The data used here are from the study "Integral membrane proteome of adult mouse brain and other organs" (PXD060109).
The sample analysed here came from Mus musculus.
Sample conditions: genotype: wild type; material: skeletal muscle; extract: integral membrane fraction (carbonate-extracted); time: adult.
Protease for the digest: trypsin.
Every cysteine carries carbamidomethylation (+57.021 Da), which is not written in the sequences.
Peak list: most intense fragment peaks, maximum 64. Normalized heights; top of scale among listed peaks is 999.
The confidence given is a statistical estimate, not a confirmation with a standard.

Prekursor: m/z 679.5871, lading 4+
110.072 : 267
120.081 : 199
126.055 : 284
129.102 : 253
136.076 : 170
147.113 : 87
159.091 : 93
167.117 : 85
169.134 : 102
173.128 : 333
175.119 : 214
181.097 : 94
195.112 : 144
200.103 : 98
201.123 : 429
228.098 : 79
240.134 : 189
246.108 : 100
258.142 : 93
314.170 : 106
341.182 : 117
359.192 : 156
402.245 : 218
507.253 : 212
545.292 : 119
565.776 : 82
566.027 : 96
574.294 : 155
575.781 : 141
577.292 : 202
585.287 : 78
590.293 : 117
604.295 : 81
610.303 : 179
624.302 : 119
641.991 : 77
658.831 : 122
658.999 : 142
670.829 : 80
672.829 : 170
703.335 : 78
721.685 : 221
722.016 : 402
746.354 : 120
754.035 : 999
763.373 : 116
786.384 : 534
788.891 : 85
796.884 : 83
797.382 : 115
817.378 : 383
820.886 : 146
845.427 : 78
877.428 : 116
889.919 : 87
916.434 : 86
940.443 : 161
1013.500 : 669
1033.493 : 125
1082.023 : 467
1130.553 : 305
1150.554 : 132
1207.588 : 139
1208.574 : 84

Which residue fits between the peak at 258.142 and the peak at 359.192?
Spacing 101.050 -> threonine (T), residue mass 101.048.

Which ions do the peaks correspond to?
175.119: y1 | 402.245: y3 | 574.294: y5 | 703.335: y6 | 817.378: y7 | 916.434: y8 | 1013.500: y9 | 507.253: y9^2+ | 1150.554: y10 | 575.781: y10^2+ | 1207.588: y11 | 604.295: y11^2+ | 746.354: y13^2+ | 796.884: y14^2+ | 889.919: y15^2+ | 940.443: y16^2+ | 1033.493: y18^2+ | 1082.023: y19^2+ | 721.685: y19^3+ | 1130.553: y20^2+ | 754.035: y20^3+ | 786.384: y21^3+ | 201.123: b2 | 258.142: b3 | 359.192: b4 | 240.134: b3-18 | 341.182: b4-18 | 173.128: a2 | 167.117: PP-28 internal | 195.112: PP internal | 228.098: SGT-18 internal | 246.108: SGT internal | 110.072: immonium H | 120.081: immonium F | 159.091: immonium W | 722.016: y19^3+ isotope | 797.382: y14^2+ isotope

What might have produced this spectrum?
ISGTPPPSVTWTHFGHPVNEGDNLR, near certain

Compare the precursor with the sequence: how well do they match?
With a calculated m/z of 679.5873, the error comes to -0.3 ppm.

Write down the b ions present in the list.
b2, b3 and b4.

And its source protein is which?
Striated muscle-specific serine/threonine-protein kinase (Speg, Q62407), residues 1092 to 1116.

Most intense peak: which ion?
The ion y20^3+ gives the peak at m/z 754.035; it corresponds to the last 20 residues (PPSVTWTHFGHPVNEGDNLR), charge 3+.